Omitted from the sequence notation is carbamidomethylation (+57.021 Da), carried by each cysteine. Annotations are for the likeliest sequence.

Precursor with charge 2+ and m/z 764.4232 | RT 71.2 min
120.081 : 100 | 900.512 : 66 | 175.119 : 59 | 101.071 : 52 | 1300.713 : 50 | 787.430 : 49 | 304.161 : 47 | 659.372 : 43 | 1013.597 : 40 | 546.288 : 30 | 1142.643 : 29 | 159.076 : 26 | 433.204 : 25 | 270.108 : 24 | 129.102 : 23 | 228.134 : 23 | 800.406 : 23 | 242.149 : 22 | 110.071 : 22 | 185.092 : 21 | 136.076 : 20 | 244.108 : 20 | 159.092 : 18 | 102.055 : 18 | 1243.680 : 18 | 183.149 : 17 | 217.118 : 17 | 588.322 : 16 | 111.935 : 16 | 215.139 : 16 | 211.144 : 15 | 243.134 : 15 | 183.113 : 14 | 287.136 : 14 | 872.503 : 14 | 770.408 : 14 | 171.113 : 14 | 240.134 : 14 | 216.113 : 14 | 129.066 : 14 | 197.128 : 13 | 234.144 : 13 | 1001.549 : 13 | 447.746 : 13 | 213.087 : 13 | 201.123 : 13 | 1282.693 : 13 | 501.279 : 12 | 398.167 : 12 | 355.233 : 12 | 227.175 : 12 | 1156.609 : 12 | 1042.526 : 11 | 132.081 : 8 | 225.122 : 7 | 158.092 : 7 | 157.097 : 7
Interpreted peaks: y7 at 900.512, y1 at 175.119, a2 at 101.071, y11 at 1300.713, y6 at 787.430, y2 at 304.161, y5 at 659.372, y8 at 1013.597, y4 at 546.288, y9 at 1142.643, int GT at 159.076, y3 at 433.204, int VG-CO at 129.102, b3 at 228.134, int LQ at 242.149, imm. E at 102.055, y10 at 1243.680, int EL-CO at 215.139, int EL at 243.134, y2-NH3 at 287.136, y6-NH3 at 770.408, int AV at 171.113, b2 at 129.066, y11-H2O at 1282.693, int LLQ at 355.233, int LL at 227.175, int EL-H2O at 225.122, y1-NH3 at 158.092, int VG at 157.097
Best candidate: GAVGTELLQILEER
Match probability: 0.99
Theoretical neutral mass: 1526.8304 Da
Mass error: +0.9 ppm
Source protein: Aspartate-semialdehyde dehydrogenase (asd, Q31M41)
Protein's organism: Synechococcus elongatus
Neutral mass: 1526.832 Da
Specificity: one end was not made by the enzyme

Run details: This sample is of Synechococcus elongatus PCC 7942 = FACHB-805 origin. The sample: strain: PCC 7942; material: isolated thylakoid membranes; genotype: wild type; medium: BG11; treatment: growth light (40 µmol photons m-2 s-1); time: 14 days. The proteins were cleaved with trypsin. These spectra were measured on Q Exactive.